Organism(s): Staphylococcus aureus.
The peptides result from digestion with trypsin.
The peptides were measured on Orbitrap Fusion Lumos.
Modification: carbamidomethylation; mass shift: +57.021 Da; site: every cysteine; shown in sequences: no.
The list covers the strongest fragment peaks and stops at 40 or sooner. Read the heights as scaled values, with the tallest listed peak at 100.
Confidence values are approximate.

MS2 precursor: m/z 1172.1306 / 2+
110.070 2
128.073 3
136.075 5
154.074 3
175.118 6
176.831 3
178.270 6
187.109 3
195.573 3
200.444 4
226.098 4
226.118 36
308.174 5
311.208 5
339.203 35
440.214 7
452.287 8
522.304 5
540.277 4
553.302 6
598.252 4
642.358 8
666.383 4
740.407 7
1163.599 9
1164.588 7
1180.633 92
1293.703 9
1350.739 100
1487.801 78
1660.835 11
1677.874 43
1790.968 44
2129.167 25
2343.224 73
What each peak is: 175.118 (y1+ +R); 522.304 (y4+ +LFS); 740.407 (y6+ +AF); 1180.633 (y10+); 1293.703 (y11+ +L); 1350.739 (y12+ +G); 1487.801 (y13+ +H); 1677.874 (y14+ +W[Trp->Kynurenin]); 1790.968 (y15+ +I); 2129.167 (y18+ +PQI); 440.214 (b4+); 553.302 (b5+ +I); 666.383 (b6+ +I); 1660.835 (y14-NH3+); 187.109 (a2+); 226.118 (PQ internal); 308.174 (HGL internal); 339.203 (PQI internal); 452.287 (PQII internal); 642.358 (PQIIW[Trp->Kynurenin] internal); 110.070 (immonium H)
Putative peptide: DVPQIIW[Trp->Kynurenin]HGLPLTEAFLFSR, probability 0.90
Modifications: oxidation to kynurenine on W7
Molecular formula: C111H167N27O29
Calculated monoisotopic mass: 2342.2423 Da
Matched intensity: 80%
Bonds covered: 11 of 19
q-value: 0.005
Neutral mass: 2342.247 Da
Order not shown by the fragments: D1-V2, P3-Q4, P11-E14, A15-F16, L17-S19